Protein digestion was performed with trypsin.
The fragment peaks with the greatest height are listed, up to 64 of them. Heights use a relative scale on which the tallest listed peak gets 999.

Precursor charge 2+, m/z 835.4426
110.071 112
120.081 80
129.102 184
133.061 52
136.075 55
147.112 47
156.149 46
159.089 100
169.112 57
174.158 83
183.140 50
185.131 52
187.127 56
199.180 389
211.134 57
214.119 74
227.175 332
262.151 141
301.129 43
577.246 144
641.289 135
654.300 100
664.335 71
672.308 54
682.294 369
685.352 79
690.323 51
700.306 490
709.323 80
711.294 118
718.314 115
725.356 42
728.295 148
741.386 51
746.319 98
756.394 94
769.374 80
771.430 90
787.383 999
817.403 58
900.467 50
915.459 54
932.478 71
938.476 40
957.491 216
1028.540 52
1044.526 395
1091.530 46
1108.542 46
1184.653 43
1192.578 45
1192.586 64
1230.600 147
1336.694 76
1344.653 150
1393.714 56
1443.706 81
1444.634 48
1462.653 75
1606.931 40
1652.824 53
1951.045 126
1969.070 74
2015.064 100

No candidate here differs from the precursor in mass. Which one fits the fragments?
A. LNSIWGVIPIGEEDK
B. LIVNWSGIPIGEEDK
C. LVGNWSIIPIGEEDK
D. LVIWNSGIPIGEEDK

(B)

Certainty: secure, 99%
Peak identities:
* 129.102 = y1-H2O
* 147.112 = y1
* 199.180 = a2
* 214.119 = VN internal
* 227.175 = b2
* 301.129 = NW internal
* 577.246 = y5
* 690.323 = y6
* 769.374 = y7-H2O
* 787.383 = y7
* 900.467 = y8
* 957.491 = y9
* 1044.526 = y10
* 1230.600 = y11
* 1344.653 = y12
* 1443.706 = y13